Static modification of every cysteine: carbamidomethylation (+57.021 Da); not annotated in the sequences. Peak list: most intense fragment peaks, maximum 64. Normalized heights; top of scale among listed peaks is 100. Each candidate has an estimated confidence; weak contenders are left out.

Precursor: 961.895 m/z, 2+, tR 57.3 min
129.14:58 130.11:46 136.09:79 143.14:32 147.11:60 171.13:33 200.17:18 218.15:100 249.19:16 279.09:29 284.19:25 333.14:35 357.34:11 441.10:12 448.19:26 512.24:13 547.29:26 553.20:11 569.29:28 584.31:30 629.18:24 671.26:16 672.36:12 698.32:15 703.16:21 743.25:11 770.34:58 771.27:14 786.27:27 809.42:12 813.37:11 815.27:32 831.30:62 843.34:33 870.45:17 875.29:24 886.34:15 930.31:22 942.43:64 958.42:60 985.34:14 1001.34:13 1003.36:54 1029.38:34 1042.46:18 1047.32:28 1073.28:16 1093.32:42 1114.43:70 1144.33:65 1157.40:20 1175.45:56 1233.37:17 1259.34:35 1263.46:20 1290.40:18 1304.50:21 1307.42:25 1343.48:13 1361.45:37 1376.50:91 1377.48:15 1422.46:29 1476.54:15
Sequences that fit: {"LGIYDADGDGDFDVDDAK plus a sodium ion in place of a proton (+21.982 Da), site not determined": "90%"}
Species: Homo sapiens
Marked peaks: y2 218.15, b13 1376.50, Imm-Y 136.09, b11 1114.43, b9 942.43, y1 147.11, y1-H2O 129.14, b7 770.34, y13 1361.45, y3 333.14, b2 171.13, a2 143.14, y4 448.19, y5 547.29, b3 284.19, y12 1290.40, y2-H2O 200.17, y14 1476.54, b13 isotope 1377.48, b7 isotope 771.27, y13-H2O 1343.48, y7 or b8-H2O 809.42

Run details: Sample organism: Homo sapiens. Cleavage enzyme: trypsin. Fragmentation was carried out by HCD, with Q Exactive HF as the instrument. MS2 resolution: low (0.5 m/z tolerance).